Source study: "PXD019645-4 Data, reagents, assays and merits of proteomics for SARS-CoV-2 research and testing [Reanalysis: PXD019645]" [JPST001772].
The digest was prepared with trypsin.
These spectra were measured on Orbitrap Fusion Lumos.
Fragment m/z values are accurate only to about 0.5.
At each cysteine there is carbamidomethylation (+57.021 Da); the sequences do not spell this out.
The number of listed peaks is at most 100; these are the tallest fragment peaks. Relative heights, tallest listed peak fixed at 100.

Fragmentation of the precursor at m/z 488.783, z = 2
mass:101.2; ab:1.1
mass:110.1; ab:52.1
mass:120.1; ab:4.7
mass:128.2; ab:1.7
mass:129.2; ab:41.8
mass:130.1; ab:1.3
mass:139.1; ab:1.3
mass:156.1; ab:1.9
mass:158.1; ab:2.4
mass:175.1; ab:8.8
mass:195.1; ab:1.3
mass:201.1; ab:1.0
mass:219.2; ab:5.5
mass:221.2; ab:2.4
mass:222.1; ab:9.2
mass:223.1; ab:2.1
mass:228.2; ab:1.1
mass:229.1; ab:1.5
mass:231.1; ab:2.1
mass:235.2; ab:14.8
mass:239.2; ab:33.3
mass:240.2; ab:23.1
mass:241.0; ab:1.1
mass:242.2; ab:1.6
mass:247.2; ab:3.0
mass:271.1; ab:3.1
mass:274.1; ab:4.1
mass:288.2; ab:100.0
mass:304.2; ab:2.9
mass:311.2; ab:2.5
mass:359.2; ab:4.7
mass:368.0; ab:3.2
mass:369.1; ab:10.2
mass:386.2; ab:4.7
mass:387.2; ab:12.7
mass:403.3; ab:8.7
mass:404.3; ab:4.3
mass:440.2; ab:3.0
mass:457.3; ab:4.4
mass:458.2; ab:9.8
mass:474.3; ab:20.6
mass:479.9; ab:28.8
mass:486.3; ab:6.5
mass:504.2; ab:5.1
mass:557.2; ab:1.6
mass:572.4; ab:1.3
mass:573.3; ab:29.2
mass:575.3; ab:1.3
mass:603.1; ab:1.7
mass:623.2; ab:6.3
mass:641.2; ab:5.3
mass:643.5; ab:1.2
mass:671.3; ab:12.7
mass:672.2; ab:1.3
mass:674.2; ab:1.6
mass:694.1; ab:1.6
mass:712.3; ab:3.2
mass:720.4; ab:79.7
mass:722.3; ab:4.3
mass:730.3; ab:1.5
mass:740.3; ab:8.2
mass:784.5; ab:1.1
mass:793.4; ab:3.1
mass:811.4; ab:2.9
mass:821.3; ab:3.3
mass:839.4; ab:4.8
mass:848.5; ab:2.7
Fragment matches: 175.1: y1, 288.2: y2, 403.3: y3, 474.3: y4, 573.3: y5, 720.4: y6, 848.5: y7, 158.1: y1-17, 271.1: y2-17, 457.3: y4-17, 239.2: b2-18, 387.2: b3-17, 486.3: b4-17, 671.3: b6-18, 479.9: precursor-18^2, 120.1: Imm-F, 672.2: b6-18 iso1
Sequences that fit:
  QKFVADLR: secure, 99%
Modifications: none
Chemical formula: C44H73N13O12
Calculated mass: 975.5502 Da
Bonds covered: 7 of 7
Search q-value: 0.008
Precursor neutral mass: 975.551 Da
Order not fixed by the main ion series: none